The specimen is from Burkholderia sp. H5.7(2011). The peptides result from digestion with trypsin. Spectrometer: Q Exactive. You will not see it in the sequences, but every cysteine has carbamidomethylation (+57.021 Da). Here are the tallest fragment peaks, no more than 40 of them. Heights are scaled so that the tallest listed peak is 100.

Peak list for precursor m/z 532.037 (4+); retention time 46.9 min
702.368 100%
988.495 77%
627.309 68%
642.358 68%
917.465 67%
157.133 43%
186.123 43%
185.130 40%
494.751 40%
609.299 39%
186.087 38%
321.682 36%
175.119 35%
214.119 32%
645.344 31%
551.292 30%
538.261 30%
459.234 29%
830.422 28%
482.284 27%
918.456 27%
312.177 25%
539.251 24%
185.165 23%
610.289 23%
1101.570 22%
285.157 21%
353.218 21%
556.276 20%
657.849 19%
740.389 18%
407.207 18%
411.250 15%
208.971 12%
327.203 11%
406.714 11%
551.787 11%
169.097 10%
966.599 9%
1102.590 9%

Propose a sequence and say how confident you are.
QAALGDALANVIASQGYAVHR, 0.99

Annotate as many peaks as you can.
{"157.133": "internal AL-CO", "175.119": "y(1)", "185.130": "internal AL", "186.087": "internal AN", "186.123": "internal NV-CO", "214.119": "internal NV", "285.157": "internal ANV", "312.177": "y(2)", "327.203": "internal NVI", "407.207": "y(7)-NH3 2+", "411.250": "y(3)", "459.234": "y(8) 2+", "482.284": "y(4)", "494.751": "y(9) 2+", "538.261": "b(6)-H2O", "539.251": "b(6)-NH3", "551.292": "y(10) 2+", "556.276": "b(6)", "609.299": "b(7)-H2O", "610.289": "b(7)-NH3", "627.309": "b(7)", "645.344": "y(5)", "657.849": "y(12) 2+", "702.368": "y(6)", "740.389": "b(8)", "830.422": "y(7)", "917.465": "y(8)", "988.495": "y(9)", "1101.570": "y(10)"}

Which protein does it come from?
Arginine--tRNA ligase (argS, A0AAW3NKN2, Burkholderia ubonensis), residues 156 to 176.